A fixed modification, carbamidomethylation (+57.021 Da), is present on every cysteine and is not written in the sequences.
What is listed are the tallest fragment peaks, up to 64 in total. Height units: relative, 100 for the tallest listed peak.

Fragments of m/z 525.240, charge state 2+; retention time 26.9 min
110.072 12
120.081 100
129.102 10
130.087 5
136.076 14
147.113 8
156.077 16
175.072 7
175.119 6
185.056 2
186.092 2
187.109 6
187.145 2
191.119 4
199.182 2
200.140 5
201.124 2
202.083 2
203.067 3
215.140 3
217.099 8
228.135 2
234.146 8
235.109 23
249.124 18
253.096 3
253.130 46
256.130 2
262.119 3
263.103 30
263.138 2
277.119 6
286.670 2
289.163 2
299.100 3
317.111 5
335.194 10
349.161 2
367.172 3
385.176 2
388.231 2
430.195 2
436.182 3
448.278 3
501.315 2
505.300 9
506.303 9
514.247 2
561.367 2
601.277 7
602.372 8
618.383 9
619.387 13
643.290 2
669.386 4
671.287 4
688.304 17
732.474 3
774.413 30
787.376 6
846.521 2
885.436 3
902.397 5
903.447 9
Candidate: FDVSSFNPH (99%)
Modified residues: none | Calculated monoisotopic mass: 1048.4614 Da | Share of listed intensity explained: 53% | Bonds covered: 8 of 8 | Specificity: one end was not made by the enzyme | Stretches of unproven order: none
Interpreted peaks:
156.08	y1 +H
253.13	y2 +P
367.17	y3 +N
514.25	y4 +F
601.28	y5 +S
688.30	y6 +S
787.38	y7 +V
902.40	y8 +D
263.10	b2 +FD
349.16	y3-H2O
671.29	y6-NH3
235.11	a2
175.07	SS internal
187.11	VS internal
262.12	FN internal
436.18	SSFN internal
110.07	imm(H)
120.08	imm(F)

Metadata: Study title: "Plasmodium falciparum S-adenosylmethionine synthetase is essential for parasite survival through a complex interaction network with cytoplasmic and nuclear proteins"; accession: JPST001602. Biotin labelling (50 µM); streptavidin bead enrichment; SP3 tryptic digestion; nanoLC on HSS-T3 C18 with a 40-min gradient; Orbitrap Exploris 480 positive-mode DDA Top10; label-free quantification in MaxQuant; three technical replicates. Conditions of this sample: organism: Plasmodium falciparum; strain: NF54; extract: streptavidin pull-down of biotinylated proteins; method: nanoLC-MS/MS Orbitrap Exploris 480 DDA positive mode. Proteins were subjected to digestion with trypsin. Method used for fragmentation: HCD.